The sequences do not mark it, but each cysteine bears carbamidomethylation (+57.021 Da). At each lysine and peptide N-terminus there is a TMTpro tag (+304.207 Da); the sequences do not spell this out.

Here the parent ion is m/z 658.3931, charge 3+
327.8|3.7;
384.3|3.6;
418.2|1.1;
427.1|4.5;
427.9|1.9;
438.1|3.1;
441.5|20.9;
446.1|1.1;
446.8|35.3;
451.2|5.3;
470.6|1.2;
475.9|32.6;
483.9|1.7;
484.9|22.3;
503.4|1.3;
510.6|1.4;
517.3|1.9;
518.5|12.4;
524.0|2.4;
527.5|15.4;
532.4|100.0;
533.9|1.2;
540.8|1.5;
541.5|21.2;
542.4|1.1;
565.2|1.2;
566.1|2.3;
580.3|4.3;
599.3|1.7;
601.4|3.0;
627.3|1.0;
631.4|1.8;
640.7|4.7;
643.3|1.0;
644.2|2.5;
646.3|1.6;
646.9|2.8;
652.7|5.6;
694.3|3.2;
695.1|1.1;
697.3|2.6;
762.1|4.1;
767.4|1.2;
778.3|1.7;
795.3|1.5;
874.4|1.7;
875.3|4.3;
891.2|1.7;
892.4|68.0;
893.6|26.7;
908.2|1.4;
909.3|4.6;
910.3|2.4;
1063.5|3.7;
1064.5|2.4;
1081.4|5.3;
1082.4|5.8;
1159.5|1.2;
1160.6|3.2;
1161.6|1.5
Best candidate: IVHINSIPTNEK
Reliability: high, 99%
Precursor error: -1.4 ppm | Intensity explained: 72% | Cleavages seen: 8 of 11 | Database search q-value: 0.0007 | Protein match: Synaptopodin-2 (SYNPO2, Q9UMS6) | Observed mass: 1972.157 Da | Stretches of unproven order: I1-H3, P8-T9
Explained peaks:
y1: 451.2
y2: 580.3
y3: 694.3
y5: 892.4
y5++: 446.8
b3++: 327.8
b4++: 384.3
b5++: 441.5
b6++: 484.9
b7: 1081.4
b7++: 541.5
b10++: 697.3
b11++: 762.1
y5-NH3: 875.3
b6-H2O++: 475.9
b7-H2O: 1063.5
b7-H2O++: 532.4
b8-H2O: 1160.6
y3 isotope: 695.1

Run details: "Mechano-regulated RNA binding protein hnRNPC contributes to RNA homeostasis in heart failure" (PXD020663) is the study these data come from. The sample analysed here came from Homo sapiens. Digestion of the proteins employed trypsin. Tandem mass spectra were obtained on Orbitrap Fusion Lumos by means of CID fragmentation. Fragment masses are of low resolution, good to about 0.5 m/z.